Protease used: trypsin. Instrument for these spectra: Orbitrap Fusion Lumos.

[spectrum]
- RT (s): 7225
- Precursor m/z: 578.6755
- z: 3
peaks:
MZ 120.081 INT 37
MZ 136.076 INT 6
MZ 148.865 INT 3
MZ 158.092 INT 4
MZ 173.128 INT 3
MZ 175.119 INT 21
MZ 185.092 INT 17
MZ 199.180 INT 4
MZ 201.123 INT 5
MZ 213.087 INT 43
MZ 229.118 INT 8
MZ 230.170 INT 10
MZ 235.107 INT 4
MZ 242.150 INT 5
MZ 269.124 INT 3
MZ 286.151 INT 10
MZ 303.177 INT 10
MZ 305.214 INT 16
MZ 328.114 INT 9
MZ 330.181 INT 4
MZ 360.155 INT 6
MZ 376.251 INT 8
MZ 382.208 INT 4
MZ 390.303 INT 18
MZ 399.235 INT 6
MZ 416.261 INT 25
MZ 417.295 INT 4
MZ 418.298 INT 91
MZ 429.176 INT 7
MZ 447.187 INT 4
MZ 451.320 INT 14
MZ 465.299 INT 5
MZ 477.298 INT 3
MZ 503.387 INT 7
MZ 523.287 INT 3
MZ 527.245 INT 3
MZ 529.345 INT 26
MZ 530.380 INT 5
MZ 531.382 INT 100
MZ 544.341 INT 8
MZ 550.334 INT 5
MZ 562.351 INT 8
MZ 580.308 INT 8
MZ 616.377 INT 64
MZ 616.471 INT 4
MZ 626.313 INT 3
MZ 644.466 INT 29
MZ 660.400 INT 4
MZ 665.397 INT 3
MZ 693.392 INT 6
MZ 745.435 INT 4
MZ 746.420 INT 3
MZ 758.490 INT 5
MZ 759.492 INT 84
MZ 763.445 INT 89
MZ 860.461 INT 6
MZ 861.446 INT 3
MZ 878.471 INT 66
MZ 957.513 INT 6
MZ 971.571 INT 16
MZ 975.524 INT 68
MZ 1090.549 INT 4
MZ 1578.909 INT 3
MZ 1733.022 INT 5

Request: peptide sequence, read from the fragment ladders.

The uncharged mass of the precursor at m/z 578.6755 (3+) is 1733.005 Da.

The y series goes from the C-terminus, and its starting value is water plus a proton (19.018):
y1 175.119: +156.101 = R
y2 303.177: +128.058 = Q
y3 416.261: +113.084 = L/I
y4 529.345: +113.084 = L/I
y5 616.377: +87.032 = S
y6 763.445: +147.068 = F
y7 878.471: +115.026 = D
y8 975.524: +97.053 = P
y9 1090.549: +115.025 = D
Subtract the last y ion from the whole peptide (MH+): 643.46 = residues left unassigned

Reading from the N-terminal end, the b series starts at a proton (1.007):
b1 418.298: +417.291 = L/I with the terminal +304.21
b2 531.382: +113.084 = L/I
b3 644.466: +113.084 = L/I
b4 759.492: +115.026 = D
b6 971.571: +212.079 = a mass that would fit D + P

Peptide match [TMTpro]-LLLDPDFSLLQR; calc. mass 1733.005 Da. Telling L from I takes more than these masses.

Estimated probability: 0.99
Assignments: 120.081 imm F, 158.092 y1-NH3, 173.128 int. SL-CO, 175.119 y1, 185.092 int. DP-CO, 201.123 int. SL, 213.087 int. DP, 229.118 int. LD, 235.107 int. FS, 242.150 int. LQ, 286.151 y2-NH3, 303.177 y2, 305.214 cleaved tag, 328.114 int. DPD, 360.155 int. PDF, 390.303 a1, 399.235 y3-NH3, 416.261 y3, 418.298 b1, 447.187 int. PDFS, 503.387 a2, 529.345 y4, 531.382 b2, 616.377 y5, 616.471 a3, 644.466 b3, 745.435 y6-H2O, 746.420 y6-NH3, 759.492 b4, 763.445 y6, 860.461 y7-H2O, 861.446 y7-NH3, 878.471 y7, 957.513 y8-H2O, 971.571 b6, 975.524 y8, 1090.549 y9